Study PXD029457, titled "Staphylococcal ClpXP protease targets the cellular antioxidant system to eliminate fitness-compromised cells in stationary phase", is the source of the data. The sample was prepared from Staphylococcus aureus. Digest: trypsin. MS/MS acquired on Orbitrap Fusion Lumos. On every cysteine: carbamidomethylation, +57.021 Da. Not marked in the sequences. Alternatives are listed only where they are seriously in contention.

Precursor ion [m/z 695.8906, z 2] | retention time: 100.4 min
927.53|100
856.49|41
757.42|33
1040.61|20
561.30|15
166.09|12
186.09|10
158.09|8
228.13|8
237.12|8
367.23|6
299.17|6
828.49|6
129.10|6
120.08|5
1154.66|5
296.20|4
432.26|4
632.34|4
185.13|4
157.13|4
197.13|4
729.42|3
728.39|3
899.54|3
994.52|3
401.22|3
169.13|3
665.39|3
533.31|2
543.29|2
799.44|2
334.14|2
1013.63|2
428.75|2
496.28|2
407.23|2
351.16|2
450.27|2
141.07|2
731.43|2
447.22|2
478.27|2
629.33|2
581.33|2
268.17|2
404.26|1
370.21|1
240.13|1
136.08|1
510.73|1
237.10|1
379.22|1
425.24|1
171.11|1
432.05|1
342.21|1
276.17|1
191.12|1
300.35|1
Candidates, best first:
- KFGVEPVVAINAF - near certain
Calculated monoisotopic mass: 1389.7656 Da; Precursor error: +0.7 ppm; From protein: Formate--tetrahydrofolate ligase (fhs, Q99TD2); Location: 369-381; Observed mass: 1389.767 Da; Cleavage: one end was not made by the enzyme
Peak annotations:
- 120.08: Imm-F
- 157.13: internal AI-CO
- 158.09: internal NA-CO
- 166.09: y1
- 169.13: internal PV-CO
- 171.11: internal VA
- 185.13: internal AI
- 186.09: internal NA
- 197.13: internal PV
- 228.13: internal IN
- 237.12: y2
- 276.17: b2
- 296.20: internal PVV
- 299.17: internal AIN
- 334.14: y3-NH3
- 351.16: y3
- 367.23: internal PVVA
- 370.21: b7-H2O++
- 404.26: a4
- 425.24: internal VEPV
- 428.75: b8++
- 432.26: b4
- 447.22: y4-NH3
- 533.31: a5
- 543.29: b5-H2O
- 561.30: b5
- 757.42: b7
- 856.49: b8
- 927.53: b9
- 1040.61: b10
- 1154.66: b11